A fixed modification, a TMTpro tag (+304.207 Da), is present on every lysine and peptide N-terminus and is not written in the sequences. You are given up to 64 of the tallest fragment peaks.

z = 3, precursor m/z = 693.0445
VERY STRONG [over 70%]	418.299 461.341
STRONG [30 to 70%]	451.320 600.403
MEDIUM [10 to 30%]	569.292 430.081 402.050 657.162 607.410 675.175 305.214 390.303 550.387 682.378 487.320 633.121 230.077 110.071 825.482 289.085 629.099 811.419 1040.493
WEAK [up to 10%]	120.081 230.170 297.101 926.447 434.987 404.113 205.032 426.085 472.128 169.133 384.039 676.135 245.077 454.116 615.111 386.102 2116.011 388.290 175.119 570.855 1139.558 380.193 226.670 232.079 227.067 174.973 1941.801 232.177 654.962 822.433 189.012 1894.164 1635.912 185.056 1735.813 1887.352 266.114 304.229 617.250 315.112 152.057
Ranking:
  IC(+47.98)LEDNVLMSGVK (fairly high)
Modifications: trioxidation on C2
Precursor error: +1.2 ppm
Intensity explained: 40%
Backbone bonds with an ion: 11 of 12
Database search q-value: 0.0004
Protein: Protein FAM3C (FAM3C, Q92520)
Residues: 85-97
Species: Homo sapiens
Fragment assignments: 451.32 [y1], 550.39 [y2], 607.41 [y3], 825.48 [y5], 418.30 [b1], 569.29 [b2], 682.38 [b3], 811.42 [b4], 926.45 [b5], 1040.49 [b6], 1139.56 [b7], 390.30 [a1], 305.21 [whole tag]

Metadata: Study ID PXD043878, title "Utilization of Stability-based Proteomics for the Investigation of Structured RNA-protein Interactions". Origin (species): Homo sapiens. Recorded for this sample: strain: LNCaP; material: nuclear lysate. Cleavage enzyme: trypsin. Setup: Orbitrap Exploris 480, HCD.